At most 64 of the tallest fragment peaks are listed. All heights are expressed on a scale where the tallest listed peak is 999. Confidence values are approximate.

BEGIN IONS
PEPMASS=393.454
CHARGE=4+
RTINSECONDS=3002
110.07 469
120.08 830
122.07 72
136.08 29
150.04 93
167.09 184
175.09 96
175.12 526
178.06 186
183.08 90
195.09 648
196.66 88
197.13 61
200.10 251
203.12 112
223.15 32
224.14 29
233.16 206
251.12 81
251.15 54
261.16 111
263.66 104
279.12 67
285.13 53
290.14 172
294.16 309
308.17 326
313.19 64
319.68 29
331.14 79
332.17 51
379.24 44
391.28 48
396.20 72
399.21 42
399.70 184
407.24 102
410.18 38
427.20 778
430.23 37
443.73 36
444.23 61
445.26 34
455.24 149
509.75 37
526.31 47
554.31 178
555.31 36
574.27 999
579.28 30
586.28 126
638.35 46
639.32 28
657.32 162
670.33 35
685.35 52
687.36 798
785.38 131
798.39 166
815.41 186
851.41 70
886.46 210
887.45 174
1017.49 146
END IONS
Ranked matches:
#1 VGHLFMAQLFHDR (0.99)
Mods: none
Formula: C72H107N21O17S
Monoisotopic mass: 1569.7875 Da
Share of listed intensity explained: 81%
Backbone bonds with an ion: 10 of 12
From protein: Isocitrate lyase (SMACR_04370, A0A8S8ZJP5)
Protein positions: 136-148
Organism: Sordaria macrospora
Neutral mass: 1569.787 Da
Residues whose order the peaks leave open: V1-H3
Ion assignments:
ion	m/z
y1	175.12
y2	290.14
y3	427.20
y4	574.27
y5	687.36
y6	815.41
y7	886.46
y7 2+	443.73
y8	1017.49
y10 2+	639.32
b3	294.16
b4	407.24
b5	554.31
b6	685.35
y3-NH3	410.18
y5-NH3	670.33
y6-NH3	798.39
y6-H2O 2+	399.21
y6-NH3 2+	399.70
a4	379.24
a5	526.31
GH-CO internal	167.09
GH internal	195.09
AQ internal	200.10
HL-CO internal	223.15
LF-CO internal	233.16
FM-CO internal	251.12
HL internal	251.15
LF internal	261.16
FM internal	279.12
FH internal	285.13
GHL internal	308.17
AQL internal	313.19
MAQ internal	331.14
GHLF internal	455.24
H immonium	110.07
F immonium	120.08

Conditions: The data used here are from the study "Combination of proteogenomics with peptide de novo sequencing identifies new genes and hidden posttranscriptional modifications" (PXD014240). Biological source: Sordaria macrospora. Conditions of this sample: strain: R19027 (wild type); genotype: wild type; genome: PRJNA391581; material: mycelium; time: 7 days; medium: BMM liquid medium; method: trypsin digestion, pH 8. Protease: trypsin.